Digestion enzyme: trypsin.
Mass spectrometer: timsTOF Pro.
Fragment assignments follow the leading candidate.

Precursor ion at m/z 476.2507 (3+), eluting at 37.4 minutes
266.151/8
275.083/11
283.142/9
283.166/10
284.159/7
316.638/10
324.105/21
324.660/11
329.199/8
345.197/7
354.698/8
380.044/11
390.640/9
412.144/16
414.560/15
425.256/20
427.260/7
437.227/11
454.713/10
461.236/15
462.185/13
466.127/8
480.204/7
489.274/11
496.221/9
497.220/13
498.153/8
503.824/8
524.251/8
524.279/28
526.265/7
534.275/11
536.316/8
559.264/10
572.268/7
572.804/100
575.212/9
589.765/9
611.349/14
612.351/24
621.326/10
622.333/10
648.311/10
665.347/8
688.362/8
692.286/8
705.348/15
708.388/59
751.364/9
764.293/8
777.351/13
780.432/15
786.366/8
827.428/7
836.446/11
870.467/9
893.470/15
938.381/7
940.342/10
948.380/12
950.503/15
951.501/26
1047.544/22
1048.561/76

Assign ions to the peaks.
425.256 y3+ | 611.349 y4+ | 708.388 y5+ | 354.698 y5++ | 836.446 y7+ | 893.470 y8+ | 950.503 y9+ | 1047.544 y10+ | 524.279 y10++ | 572.804 y11++ | 621.326 y12++ | 283.142 b4+ | 534.275 b7+ | 648.311 b9+ | 437.227 int. WHL

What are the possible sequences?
{"AGGPPPGGGAPWHLR": 0.99}

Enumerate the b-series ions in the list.
b4, b7 and b9.

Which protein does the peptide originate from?
Membrane-associated phosphatidylinositol transfer protein 3 (PITPNM3, Q9BZ71), residues 7 to 21.